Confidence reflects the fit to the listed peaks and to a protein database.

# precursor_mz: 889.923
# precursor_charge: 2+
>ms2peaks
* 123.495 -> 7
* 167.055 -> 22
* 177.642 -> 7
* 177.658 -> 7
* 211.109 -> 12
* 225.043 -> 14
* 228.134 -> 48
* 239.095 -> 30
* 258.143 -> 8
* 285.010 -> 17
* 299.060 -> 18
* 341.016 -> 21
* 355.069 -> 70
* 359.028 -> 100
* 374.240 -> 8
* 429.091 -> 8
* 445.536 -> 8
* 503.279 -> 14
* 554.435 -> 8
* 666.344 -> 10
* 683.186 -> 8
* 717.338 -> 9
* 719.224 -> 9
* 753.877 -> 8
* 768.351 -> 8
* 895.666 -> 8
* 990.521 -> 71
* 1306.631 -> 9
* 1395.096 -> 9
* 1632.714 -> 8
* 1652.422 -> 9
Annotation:
374.240: y(3)+ +VQK
503.279: y(4)+ +E
666.344: y(5)+ +Y
990.521: y(8)+ +PNL
1306.631: y(11)+ +SND
228.134: b(2)+ +IN
1632.714: b(14)+
258.143: y(2)-NH3+
211.109: b(2)-NH3+
Sequences that fit:
* INMNSNDPNLYEVQK, high
Formula: C75H119N21O27S
Theoretical neutral mass: 1777.8305 Da
Cleavages seen: 7 of 14
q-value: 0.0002
Protein match: Peptidoglycan hydrolase (SAMN05444388_11381, A0A1M5UBY8)
Protein positions: 246-260
Protein's organism: Flavobacterium johnsoniae
Observed mass: 1777.831 Da
Residues whose order the peaks leave open: I1-N2, M3-N4, S5-D7, P8-L10, V13-Q14

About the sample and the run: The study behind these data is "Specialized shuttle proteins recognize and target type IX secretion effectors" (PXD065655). In terms of species, the sample is from Flavobacterium johnsoniae. The sample: strain: CJ1827 (streptomycin-resistant derivative of ATCC 17061); material: cell lysate; medium: Casitone Yeast Extract (CYE); extract: anti-GFP co-immunoprecipitation after DSSO cross-linking. Peptides were produced with trypsin as the protease. Measured on Q Exactive Plus. The software merged each recognised isotope cluster into one peak at charge 1.